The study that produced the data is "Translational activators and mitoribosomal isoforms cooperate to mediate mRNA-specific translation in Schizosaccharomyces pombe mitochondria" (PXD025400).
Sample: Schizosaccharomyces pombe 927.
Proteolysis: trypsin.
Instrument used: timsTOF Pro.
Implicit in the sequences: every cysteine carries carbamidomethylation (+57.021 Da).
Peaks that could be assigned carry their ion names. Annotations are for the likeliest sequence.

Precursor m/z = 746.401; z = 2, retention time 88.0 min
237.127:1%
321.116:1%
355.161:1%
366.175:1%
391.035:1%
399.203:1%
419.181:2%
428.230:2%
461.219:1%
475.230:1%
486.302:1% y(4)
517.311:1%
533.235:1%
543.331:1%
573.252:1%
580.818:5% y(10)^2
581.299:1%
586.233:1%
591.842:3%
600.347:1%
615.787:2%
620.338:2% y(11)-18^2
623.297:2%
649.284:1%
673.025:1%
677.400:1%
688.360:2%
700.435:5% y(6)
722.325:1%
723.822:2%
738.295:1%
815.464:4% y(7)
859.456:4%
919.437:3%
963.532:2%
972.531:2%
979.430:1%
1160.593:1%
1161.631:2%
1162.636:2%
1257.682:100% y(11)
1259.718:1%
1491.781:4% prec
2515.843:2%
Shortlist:
1. SFPPTFDLTITPR - 90%
Molecular formula: C70H106N16O20
Cleavages seen: 5 of 12
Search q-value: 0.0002
Protein match: Eukaryotic translation initiation factor 3 subunit C (nip1, O14164)
Residues: 535-547
Protein's organism: Schizosaccharomyces pombe
Measured neutral mass: 1490.787 Da